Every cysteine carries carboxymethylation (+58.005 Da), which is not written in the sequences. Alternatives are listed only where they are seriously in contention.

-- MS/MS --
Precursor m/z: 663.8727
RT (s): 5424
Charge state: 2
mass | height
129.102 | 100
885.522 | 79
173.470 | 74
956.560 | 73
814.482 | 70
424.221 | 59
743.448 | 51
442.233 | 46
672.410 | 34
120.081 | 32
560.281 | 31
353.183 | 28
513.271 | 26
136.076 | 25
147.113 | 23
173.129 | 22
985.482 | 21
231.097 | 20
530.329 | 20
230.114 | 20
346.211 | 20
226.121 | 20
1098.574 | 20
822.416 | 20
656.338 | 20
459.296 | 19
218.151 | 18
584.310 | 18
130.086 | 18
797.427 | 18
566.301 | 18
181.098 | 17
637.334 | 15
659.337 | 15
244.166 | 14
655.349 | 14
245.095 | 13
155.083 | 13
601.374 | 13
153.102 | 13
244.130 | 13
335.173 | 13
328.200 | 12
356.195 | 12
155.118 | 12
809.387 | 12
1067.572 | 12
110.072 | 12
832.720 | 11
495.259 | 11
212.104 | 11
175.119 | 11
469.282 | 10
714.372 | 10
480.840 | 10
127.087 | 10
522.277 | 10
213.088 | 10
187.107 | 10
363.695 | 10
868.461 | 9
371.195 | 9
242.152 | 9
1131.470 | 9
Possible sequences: {"[+27.9949]-VDKAAAAAAALQAK": "90%"}
Modified residues: formylation on the N-terminus | Formula: C57H99N17O19 | Monoisotopic mass: 1325.7303 Da | Precursor mass error: +0.4 ppm | Intensity explained: 59% | Bond coverage: 11 of 13 | Protein's organism: Homo sapiens | Observed mass: 1325.731 Da
Peak labels: y1-H2O at 129.102; y1-NH3 at 130.086; y1 at 147.113; y2 at 218.151; int LQ at 242.152; int DK at 244.130; y7-NH3^2 at 328.200; y3 at 346.211; b3-H2O at 353.183; b8^2 at 363.695; b3 at 371.195; b4-H2O at 424.221; b4 at 442.233; y4 at 459.296; b5-H2O at 495.259; b5 at 513.271; y5 at 530.329; b6-H2O at 566.301; b6 at 584.310; y6 at 601.374; b7-H2O at 637.334; b7 at 655.349; y7 at 672.410; y8 at 743.448; b9 at 797.427; y9 at 814.482; b10 at 868.461; y10 at 885.522; y11 at 956.560

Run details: Derived from Homo sapiens. Recorded for this sample: material: immortalized podocytes, streptavidin pulldown; treatment: BioID bait Cdc42; genotype: wild type. Protease: trypsin. Measurements were performed with Orbitrap Fusion as the instrument.